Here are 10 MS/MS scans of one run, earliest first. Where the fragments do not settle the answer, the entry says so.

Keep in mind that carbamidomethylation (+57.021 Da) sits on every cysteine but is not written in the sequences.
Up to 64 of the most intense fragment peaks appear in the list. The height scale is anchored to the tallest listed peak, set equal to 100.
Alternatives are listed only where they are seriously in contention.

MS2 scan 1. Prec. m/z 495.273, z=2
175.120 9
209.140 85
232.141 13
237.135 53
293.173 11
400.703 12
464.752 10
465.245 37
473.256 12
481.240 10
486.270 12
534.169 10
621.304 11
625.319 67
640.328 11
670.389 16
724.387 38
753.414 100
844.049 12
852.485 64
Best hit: HVVERHGR
Confidence in the match: 98%
Close rivals: none close
Chemical formula: C41H68N18O11
Neutral mass: 988.531 Da
Matched peaks: 175.12 = y1; 232.14 = y2; 753.41 = y6; 852.49 = y7; 237.14 = b2; 465.25 = b4; 209.14 = a2; 486.27 = parent-H2O²⁺

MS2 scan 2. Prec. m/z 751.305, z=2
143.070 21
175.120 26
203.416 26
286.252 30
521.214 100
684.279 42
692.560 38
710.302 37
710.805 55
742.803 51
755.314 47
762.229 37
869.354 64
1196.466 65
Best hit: QLEDM[Oxidation]NAYCGER
Confidence in the match: 90%
Close rivals: none close
Chemical formula: C59H92N18O24S2
Neutral mass: 1500.595 Da
Matched peaks: 175.12 = y1; 521.21 = y4; 684.28 = y5; 755.31 = y6; 869.35 = y7; 1196.47 = y10-CH4SO; 742.80 = parent-NH3²⁺

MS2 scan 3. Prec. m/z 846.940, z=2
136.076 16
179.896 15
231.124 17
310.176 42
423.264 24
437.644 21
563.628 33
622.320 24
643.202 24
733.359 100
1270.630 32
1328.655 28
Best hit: VKHNQENFSSVLYK
Confidence in the match: 90%
Close rivals: none close
Chemical formula: C76H117N21O23
Neutral mass: 1691.865 Da
Matched peaks: 310.18 = y2; 423.26 = y3; 1328.66 = y11; 733.36 = y12²⁺; 1270.63 = b11; 136.08 = Imm-Y

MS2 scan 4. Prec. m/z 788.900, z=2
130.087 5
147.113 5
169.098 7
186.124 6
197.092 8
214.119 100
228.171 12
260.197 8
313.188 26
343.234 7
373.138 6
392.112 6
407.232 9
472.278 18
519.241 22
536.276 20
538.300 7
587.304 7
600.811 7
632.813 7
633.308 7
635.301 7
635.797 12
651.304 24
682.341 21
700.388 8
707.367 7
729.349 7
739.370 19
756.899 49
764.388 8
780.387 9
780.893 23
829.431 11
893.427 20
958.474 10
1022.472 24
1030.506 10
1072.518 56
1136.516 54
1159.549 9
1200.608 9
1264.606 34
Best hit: VNVKNEEIDEM[Oxidation]IK
Confidence in the match: 99%
Close rivals: none close
Chemical formula: C66H113N17O25S
Neutral mass: 1575.785 Da
Matched peaks: 147.11 = y1; 260.20 = y2; 407.23 = y3; 536.28 = y4; 651.30 = y5; 764.39 = y6; 893.43 = y7; 1022.47 = y8; 1136.52 = y9; 1264.61 = y10; 632.81 = y10²⁺; 682.34 = y11²⁺; 739.37 = y12²⁺; 214.12 = b2; 313.19 = b3; 130.09 = y1-NH3; 343.23 = y3-CH4SO; 472.28 = y4-CH4SO; 587.30 = y5-CH4SO; 700.39 = y6-CH4SO; 829.43 = y7-CH4SO; 958.47 = y8-CH4SO; 1072.52 = y9-CH4SO; 1200.61 = y10-CH4SO; 600.81 = y10-CH4SO²⁺; 707.37 = y12-CH4SO²⁺; 197.09 = b2-NH3; 538.30 = b5-NH3; 186.12 = a2; 756.90 = parent-CH4SO²⁺; 780.39 = parent-NH3²⁺; 228.17 = internal VK; 373.14 = internal NEE; 392.11 = internal DEM[Oxidation]

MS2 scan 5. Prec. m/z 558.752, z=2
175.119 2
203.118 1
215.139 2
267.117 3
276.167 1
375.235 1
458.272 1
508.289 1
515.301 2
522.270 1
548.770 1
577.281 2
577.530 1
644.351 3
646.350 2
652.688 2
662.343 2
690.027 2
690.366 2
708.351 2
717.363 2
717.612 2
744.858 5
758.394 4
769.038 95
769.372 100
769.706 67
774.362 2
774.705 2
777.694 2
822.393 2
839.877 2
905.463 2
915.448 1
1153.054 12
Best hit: M[Oxidation]FNWM[Oxidation]VTR
Confidence in the match: 90%
Close rivals: none close
Chemical formula: C49H73N13O13S2
Neutral mass: 1115.489 Da
Matched peaks: 175.12 = y1; 276.17 = y2; 375.24 = y3; 522.27 = y4; 708.35 = y5; 822.39 = y6; 458.27 = y4-CH4SO; 644.35 = y5-CH4SO; 758.39 = y6-CH4SO; 905.46 = y7-CH4SO; 267.12 = a2

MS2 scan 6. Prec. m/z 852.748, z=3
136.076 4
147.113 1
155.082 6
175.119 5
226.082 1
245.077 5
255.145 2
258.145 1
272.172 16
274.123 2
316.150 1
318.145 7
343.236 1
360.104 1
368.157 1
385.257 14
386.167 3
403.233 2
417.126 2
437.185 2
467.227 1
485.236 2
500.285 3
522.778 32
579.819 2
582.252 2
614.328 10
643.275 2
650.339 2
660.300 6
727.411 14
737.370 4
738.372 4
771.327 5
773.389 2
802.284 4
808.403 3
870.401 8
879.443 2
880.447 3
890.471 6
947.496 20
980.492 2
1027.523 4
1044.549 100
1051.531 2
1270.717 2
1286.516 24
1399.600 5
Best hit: AGAGEVNGDVGDEDLLPGYLNDIPR
Confidence in the match: 99%
Close rivals: none close
Chemical formula: C109H170N30O41
Neutral mass: 2555.222 Da
Matched peaks: 175.12 = y1; 272.17 = y2; 385.26 = y3; 500.29 = y4; 614.33 = y5; 727.41 = y6; 890.47 = y7; 947.50 = y8; 1044.55 = y9; 522.78 = y9²⁺; 1270.72 = y11; 386.17 = b5; 485.24 = b6; 771.33 = b9; 870.40 = b10; 1286.52 = b14; 1399.60 = b15; 255.15 = y2-NH3; 1027.52 = y9-NH3; 368.16 = b5-H2O; 467.23 = b6-H2O; 582.25 = b7-NH3; 155.08 = internal PG; 245.08 = internal DE; 318.15 = internal PGY; 360.10 = internal DED; 417.13 = internal GDED; 660.30 = internal PGYLND; 136.08 = Imm-Y

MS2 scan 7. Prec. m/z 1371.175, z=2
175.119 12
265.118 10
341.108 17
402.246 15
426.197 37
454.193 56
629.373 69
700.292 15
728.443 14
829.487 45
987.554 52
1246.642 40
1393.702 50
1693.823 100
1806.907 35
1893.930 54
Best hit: QDGGLYTLSLGNEFGSDSATVNINIR
Confidence in the match: 90%
Close rivals: none close
Chemical formula: C117H185N33O43
Neutral mass: 2740.335 Da
Matched peaks: 175.12 = y1; 402.25 = y3; 629.37 = y5; 728.44 = y6; 829.49 = y7; 987.55 = y9; 1246.64 = y12; 1393.70 = y13; 1693.82 = y16; 1806.91 = y17; 1893.93 = y18; 341.11 = b4-NH3; 454.19 = b5-NH3; 265.12 = internal YT

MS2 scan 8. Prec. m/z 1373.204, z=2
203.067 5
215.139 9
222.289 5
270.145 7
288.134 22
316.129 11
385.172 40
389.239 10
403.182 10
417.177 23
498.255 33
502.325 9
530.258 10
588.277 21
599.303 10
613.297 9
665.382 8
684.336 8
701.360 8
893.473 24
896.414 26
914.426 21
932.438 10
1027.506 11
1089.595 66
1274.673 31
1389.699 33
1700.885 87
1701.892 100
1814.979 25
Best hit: DSVTITWEIPTIDGGAPVNNYIIEK
Confidence in the match: 90%
Close rivals: none close
Chemical formula: C124H193N29O41
Neutral mass: 2744.393 Da
Matched peaks: 389.24 = y3; 502.33 = y4; 665.38 = y5; 893.47 = y7; 1089.60 = y9; 1274.67 = y12; 1389.70 = y13; 1700.89 = y16; 203.07 = b2; 403.18 = b4; 932.44 = b8; 385.17 = b4-H2O; 498.26 = b5-H2O; 599.30 = b6-H2O; 914.43 = b8-H2O; 1027.51 = b9-H2O; 215.14 = internal TI; 288.13 = internal TW; 316.13 = internal WE; 417.18 = internal TWE; 530.26 = internal ITWE; 588.28 = internal PVNNY; 701.36 = internal PVNNYI; 1701.89 = y16 M+1

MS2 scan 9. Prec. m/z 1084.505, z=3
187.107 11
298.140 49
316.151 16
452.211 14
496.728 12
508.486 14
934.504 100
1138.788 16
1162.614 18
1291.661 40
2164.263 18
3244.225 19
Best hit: DVTVTAGETATFDCELSYEDIPVEWYLK
Confidence in the match: 60%
Close rivals: none close
Neutral mass: 3250.493 Da
Matched peaks: 934.50 = y7; 1162.61 = y9; 1291.66 = y10; 316.15 = b3; 298.14 = b3-H2O; 187.11 = a2

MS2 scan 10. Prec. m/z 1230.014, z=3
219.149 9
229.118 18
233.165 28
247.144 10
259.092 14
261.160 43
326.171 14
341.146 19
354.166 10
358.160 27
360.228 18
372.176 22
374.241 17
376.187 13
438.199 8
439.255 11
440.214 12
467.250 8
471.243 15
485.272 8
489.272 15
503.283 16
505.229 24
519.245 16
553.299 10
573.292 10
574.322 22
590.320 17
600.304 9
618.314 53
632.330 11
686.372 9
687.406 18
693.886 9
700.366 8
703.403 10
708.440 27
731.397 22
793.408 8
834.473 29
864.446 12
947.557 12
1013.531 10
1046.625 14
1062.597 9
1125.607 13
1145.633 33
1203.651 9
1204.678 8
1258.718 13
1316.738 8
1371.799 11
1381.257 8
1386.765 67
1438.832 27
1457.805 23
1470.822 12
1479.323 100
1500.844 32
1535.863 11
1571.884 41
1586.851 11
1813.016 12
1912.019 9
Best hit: LFVEEIPVEIIRPPQDILEAPGADVIFLAELNK
Confidence in the match: 99%
Close rivals: none close
Chemical formula: C172H275N39O50
Neutral mass: 3687.020 Da
Matched peaks: 374.24 = y3; 503.28 = y4; 574.32 = y5; 687.41 = y6; 834.47 = y7; 947.56 = y8; 1046.63 = y9; 1386.77 = y13; 693.89 = y13²⁺; 1457.81 = y14; 1586.85 = y15; 1813.02 = y17; 1125.61 = y21²⁺; 1203.65 = y22²⁺; 1316.74 = y24²⁺; 1381.26 = y25²⁺; 1479.32 = y27²⁺; 261.16 = b2; 360.23 = b3; 489.27 = b4; 618.31 = b5; 731.40 = b6; 1438.83 = b12; 485.27 = y4-H2O; 1470.82 = y27-NH3²⁺; 600.30 = b5-H2O; 233.17 = a2; 590.32 = a5; 703.40 = a6; 219.15 = internal FV-CO; 229.12 = internal VE; 247.14 = internal FV; 259.09 = internal EE; 326.17 = internal PVE; 341.15 = internal PQD; 354.17 = internal EEI-H2O; 358.16 = internal VEE; 372.18 = internal EEI; 376.19 = internal FVE; 438.20 = internal PPQD; 439.26 = internal EIPV; 440.21 = internal PGADV; 471.24 = internal VEEI; 505.23 = internal FVEE; 553.30 = internal PGADVI; 708.44 = internal PVEIIR

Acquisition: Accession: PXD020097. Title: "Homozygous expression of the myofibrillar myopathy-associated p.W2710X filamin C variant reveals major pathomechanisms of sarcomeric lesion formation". The sample was taken from Mus musculus. Recorded for this sample: material: soleus muscle fiber sarcoplasm, laser-microdissected; extract: tryptic digest. Proteolysis: trypsin. The instrument was Q Exactive.